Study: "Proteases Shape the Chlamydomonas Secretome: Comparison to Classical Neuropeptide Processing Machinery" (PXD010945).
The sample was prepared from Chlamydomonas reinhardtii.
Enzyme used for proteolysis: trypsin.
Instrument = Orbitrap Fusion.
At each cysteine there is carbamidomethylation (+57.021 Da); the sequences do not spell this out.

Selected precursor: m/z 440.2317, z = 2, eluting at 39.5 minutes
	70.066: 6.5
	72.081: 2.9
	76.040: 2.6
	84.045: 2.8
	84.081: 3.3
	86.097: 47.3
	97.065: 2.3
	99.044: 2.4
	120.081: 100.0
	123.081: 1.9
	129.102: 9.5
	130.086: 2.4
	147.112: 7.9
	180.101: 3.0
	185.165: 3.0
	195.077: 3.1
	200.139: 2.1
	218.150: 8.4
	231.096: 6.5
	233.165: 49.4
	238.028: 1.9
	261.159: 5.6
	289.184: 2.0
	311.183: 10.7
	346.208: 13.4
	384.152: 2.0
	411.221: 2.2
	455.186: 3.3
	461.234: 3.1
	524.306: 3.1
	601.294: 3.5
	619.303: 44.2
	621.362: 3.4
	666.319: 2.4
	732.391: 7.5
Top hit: FLGTDGAAK (secure, 99%)
Modified residues: none
Elemental formula: C39H62N10O13
Calculated mass: 878.4498 Da
Mass error: -1.1 ppm
Share of listed intensity explained: 82%
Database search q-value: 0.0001
Protein: Uncharacterized protein (CHLRE_16g677000v5, A0A2K3CVB0)
Residues: 21-29
Protein's organism: Chlamydomonas reinhardtii
Precursor neutral mass: 878.449 Da
Marked peaks:
  84.081 imm. K-NH3
  86.097 imm. L/I
  120.081 imm. F
  129.102 y1-H2O
  130.086 y1-NH3
  147.112 y1
  200.139 y2-H2O
  218.150 y2
  233.165 a2
  261.159 b2
  289.184 y3
  346.208 y4
  461.234 y5
  601.294 y7-H2O
  619.303 y7
  732.391 y8